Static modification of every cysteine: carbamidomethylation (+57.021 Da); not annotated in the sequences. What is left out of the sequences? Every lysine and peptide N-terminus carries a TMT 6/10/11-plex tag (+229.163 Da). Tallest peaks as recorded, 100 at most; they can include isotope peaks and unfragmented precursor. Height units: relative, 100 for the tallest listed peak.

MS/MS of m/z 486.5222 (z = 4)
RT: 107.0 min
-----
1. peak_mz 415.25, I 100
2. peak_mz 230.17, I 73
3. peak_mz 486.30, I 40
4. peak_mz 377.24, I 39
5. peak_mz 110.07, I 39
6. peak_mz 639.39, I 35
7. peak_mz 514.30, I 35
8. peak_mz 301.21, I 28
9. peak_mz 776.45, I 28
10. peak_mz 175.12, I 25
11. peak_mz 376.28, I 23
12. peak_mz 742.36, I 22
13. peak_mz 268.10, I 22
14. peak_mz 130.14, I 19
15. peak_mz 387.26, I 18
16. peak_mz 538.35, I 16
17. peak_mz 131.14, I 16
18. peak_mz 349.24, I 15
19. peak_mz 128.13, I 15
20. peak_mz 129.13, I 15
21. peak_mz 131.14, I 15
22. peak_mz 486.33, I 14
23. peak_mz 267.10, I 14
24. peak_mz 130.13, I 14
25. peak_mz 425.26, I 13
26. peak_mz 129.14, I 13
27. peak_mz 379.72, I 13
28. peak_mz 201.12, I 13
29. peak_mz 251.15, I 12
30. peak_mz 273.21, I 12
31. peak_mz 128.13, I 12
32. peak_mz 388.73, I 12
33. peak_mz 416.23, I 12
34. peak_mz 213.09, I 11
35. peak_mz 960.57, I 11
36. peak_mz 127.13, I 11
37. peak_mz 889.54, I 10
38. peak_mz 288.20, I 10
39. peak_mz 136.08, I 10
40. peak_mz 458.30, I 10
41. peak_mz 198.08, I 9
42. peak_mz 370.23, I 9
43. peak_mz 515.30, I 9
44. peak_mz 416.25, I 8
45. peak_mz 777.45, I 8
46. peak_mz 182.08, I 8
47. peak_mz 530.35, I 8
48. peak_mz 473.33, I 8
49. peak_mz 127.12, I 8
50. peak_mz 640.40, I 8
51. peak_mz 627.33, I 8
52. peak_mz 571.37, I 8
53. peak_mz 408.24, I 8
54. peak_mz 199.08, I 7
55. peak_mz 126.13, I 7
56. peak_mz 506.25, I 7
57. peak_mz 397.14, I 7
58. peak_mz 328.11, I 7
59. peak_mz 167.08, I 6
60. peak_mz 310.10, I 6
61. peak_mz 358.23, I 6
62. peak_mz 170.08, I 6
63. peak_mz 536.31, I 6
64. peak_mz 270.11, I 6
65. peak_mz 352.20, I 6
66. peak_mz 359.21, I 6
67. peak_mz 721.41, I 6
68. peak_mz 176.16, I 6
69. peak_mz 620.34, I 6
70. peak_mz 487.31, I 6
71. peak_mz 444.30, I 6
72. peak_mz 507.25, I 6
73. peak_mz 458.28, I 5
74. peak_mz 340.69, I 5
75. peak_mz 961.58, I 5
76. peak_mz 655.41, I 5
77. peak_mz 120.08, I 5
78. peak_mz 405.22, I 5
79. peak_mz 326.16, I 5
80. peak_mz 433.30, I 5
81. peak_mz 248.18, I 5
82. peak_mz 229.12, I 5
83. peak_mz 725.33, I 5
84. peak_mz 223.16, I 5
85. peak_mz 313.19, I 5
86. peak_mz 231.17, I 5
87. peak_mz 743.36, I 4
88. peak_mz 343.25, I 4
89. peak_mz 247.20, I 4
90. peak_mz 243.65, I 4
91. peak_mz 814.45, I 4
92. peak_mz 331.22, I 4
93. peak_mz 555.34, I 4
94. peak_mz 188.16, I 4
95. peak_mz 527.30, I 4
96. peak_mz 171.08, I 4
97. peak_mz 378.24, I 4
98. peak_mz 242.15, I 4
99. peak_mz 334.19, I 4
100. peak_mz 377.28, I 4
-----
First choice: ANPDDLQALHTLHLR
Chance of being right: 0.99
Theoretical neutral mass: 1942.0587 Da
Precursor error: +0.5 ppm
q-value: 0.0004
Order taken from the database: P3-D4, L6-Q7
Annotated peaks: 415.25 b2, 230.17 whole tag, 110.07 imm(H), 639.39 y5, 301.21 b1, 776.45 y6, 175.12 y1, 742.36 b5, 130.14 reporter, 387.26 a2, 538.35 y4, 131.14 reporter, 128.13 reporter, 129.13 reporter, 131.14 reporter, 130.13 reporter, 425.26 y3, 129.14 reporter, 379.72 y6-H2O++, 201.12 int DL-CO, 251.15 int LH, 273.21 a1, 128.13 reporter, 388.73 y6++, 213.09 int PD, 960.57 y8, 127.13 reporter, 889.54 y7, 288.20 y2, 416.25 b2 isotope, 777.45 y6 isotope, 127.12 reporter, 640.40 y5 isotope, 627.33 b4, 408.24 y3-NH3, 126.13 reporter, 328.11 int PDD, 536.31 y9-NH3++, 352.20 int LHT, 961.58 y8 isotope, 229.12 int DL, 725.33 b5-NH3, 223.16 int LH-CO, 313.19 int LQA, 231.17 whole tag isotope, 743.36 b5 isotope, 242.15 int LQ, 334.19 int LHT-H2O

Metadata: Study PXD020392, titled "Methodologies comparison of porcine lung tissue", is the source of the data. The material is from Sus scrofa domesticus. Conditions of this sample: material: lung tissue; tmt mix: control and hydrogen sulfide inhalation lung samples; fraction: fraction 4. The digesting enzyme was trypsin. Data were collected with HCD fragmentation on Orbitrap Fusion Lumos.